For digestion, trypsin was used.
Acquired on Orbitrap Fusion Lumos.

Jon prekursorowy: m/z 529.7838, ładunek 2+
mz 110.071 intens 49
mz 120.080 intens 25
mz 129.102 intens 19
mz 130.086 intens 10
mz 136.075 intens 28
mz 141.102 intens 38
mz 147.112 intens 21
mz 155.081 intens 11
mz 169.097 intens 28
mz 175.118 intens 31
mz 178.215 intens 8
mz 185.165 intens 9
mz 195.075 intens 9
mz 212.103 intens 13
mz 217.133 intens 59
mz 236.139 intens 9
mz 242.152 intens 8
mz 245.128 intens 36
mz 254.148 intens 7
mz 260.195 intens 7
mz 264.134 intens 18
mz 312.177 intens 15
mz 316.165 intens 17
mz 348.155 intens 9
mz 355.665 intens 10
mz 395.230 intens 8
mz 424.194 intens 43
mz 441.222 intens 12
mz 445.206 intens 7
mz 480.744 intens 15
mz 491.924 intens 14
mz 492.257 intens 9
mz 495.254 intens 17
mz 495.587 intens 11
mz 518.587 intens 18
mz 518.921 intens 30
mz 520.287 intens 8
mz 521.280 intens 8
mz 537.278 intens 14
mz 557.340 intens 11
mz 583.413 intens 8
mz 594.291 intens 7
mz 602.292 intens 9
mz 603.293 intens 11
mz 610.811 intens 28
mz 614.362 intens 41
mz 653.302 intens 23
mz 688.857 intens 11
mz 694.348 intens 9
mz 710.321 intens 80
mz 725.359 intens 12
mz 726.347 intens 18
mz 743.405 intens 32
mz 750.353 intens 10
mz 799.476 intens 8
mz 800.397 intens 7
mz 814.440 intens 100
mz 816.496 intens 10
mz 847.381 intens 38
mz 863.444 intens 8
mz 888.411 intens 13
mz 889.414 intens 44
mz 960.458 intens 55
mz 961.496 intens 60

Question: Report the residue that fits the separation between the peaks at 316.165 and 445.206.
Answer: With a residue mass of 129.043, glutamate (E) matches the gap of 129.041.

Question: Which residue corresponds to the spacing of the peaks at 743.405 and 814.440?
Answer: Between the peaks lies a gap of 71.035, matching alanine (A), for which the residue mass is 71.037.

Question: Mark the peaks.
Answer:
* 120.080 = imm F
* 175.118 = y1+
* 217.133 = a2+
* 245.128 = b2+
* 316.165 = b3+
* 348.155 = int. FAE
* 445.206 = b4+
* 557.340 = y5+
* 614.362 = y6+
* 694.348 = b7-H2O+
* 743.405 = y7+
* 814.440 = y8+

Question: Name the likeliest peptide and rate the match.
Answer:
#1 PFAEGPLATR - 0.99